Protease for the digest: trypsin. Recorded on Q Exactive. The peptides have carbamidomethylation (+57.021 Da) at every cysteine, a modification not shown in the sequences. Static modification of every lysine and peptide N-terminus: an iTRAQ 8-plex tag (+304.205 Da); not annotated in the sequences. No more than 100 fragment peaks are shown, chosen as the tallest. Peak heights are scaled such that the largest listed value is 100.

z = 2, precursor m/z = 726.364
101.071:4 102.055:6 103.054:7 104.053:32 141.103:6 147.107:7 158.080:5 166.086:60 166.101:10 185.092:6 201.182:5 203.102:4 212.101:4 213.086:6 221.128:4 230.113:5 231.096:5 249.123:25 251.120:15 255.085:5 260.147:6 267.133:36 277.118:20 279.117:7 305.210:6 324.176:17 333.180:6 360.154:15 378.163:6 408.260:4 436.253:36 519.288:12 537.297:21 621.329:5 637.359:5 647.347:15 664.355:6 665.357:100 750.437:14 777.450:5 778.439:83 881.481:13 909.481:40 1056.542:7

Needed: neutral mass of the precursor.
By the relation M = (m/z − 1.00728) × 2, M is 1450.713 Da.

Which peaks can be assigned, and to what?
Imm-Q (101.071), Imm-E (102.055), Imm-M (104.053), y1 (166.086), int. ET-28 (203.102), int. TQ-18 (212.101), int. ET-18 (213.086), int. TQ (230.113), int. ET (231.096), y2-18 (249.123), int. MF-28 (251.120), y2 (267.133), int. FE (277.118), int. MF (279.117), cleaved tag (305.210), y3-18 (378.163), a1 (408.260), b1 (436.253), b2-18 (519.288), b2 (537.297), a3 (637.359), b3-18 (647.347), b3 (665.357), b4 (778.439), a5 (881.481), b5 (909.481), b6 (1056.542)

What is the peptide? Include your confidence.
MTQIMFETF
Match probability: 0.99
Next best: n/a

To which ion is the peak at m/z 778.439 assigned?
The ion b4 gives the peak at m/z 778.439; it corresponds to the first 4 residues (MTQI), charge 1+.

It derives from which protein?
Actin, cytoplasmic 1 (actb, P83751), residues 119 to 127 (not unique: other genes encoding it, 2).

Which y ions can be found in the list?
y1 and y2.